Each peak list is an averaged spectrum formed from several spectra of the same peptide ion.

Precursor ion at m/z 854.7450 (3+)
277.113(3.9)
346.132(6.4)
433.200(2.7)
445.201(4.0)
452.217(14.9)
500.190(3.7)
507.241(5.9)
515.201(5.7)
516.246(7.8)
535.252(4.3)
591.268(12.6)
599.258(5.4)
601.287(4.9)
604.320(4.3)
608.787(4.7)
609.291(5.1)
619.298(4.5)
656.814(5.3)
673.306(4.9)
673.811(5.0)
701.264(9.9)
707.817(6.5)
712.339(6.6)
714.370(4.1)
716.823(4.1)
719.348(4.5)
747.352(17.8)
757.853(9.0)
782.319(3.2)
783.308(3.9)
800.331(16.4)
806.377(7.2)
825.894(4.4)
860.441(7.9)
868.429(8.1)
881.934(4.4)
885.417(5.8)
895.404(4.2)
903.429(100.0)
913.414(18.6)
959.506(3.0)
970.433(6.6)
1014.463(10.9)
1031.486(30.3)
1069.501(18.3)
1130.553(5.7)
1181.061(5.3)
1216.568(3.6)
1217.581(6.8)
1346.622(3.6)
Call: SNPDTGEVIGVFESVQPSDTDLGAK, 99%
Modifications: none
Formula: C109H172N28O43
Intensity explained: 77%
Cleavages seen: 15 of 24
Assigned peaks: y6 = 604.32, y7 = 719.35, y8 = 806.38, y9 = 903.43, y9 2+ = 452.22, y10 = 1031.49, y10 2+ = 516.25, y11 = 1130.55, y12 = 1217.58, y12 2+ = 609.29, y13 = 1346.62, y13 2+ = 673.81, y14 2+ = 747.35, y17 2+ = 881.93, y23 2+ = 1181.06, b5 = 515.20, b7 = 701.26, b8 = 800.33, b9 = 913.41, b10 = 970.43, b11 = 1069.50, b12 = 1216.57, y9-H2O = 885.42, y10-NH3 = 1014.46, y10-H2O 2+ = 507.24, b8-H2O = 782.32, b8-NH3 = 783.31, b9-H2O = 895.40, internal-FE = 277.11, internal-GVFE = 433.20, internal-PDTGE = 500.19, internal-PDTGEV = 599.26

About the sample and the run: Sample from Zea mays. For these spectra the fragmentation method was CID.